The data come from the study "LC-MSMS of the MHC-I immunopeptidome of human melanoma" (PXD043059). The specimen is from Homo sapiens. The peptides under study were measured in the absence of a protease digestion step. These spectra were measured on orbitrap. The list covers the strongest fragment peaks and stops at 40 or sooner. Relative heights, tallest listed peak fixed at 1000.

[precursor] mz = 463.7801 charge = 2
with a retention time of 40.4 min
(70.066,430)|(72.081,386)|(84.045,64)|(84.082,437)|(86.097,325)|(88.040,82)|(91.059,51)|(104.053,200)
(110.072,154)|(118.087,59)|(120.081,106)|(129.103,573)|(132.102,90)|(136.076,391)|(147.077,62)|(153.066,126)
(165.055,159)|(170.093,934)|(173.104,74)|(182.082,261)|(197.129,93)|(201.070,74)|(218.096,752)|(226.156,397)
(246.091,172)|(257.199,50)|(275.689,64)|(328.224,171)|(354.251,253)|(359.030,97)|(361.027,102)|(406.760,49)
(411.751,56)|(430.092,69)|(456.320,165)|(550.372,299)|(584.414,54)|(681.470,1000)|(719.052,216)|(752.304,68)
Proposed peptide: NMPKKPVL
Conf.: 99%
Mods: none
Elemental formula: C42H75N11O10S
Mass error: +4.0 ppm
Cleavages seen: 6 of 7
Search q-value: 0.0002
Organism: Homo sapiens
Precursor neutral mass: 925.546 Da
Order not shown by the fragments: P6-V7
Peak labels:
m/z 132.102: y1 +L
m/z 328.224: y3 +PV
m/z 456.320: y4 +K
m/z 584.414: y5 +K
m/z 681.470: y6 +P
m/z 406.760: y7^2+ +M
m/z 246.091: b2 +NM
m/z 218.096: a2
m/z 197.129: int PV
m/z 226.156: int PK
m/z 257.199: int KK
m/z 354.251: int PKK
m/z 550.372: int PKKPV
m/z 70.066: immonium P
m/z 72.081: immonium V
m/z 84.082: immonium K-NH3
m/z 86.097: immonium L/I
m/z 104.053: immonium M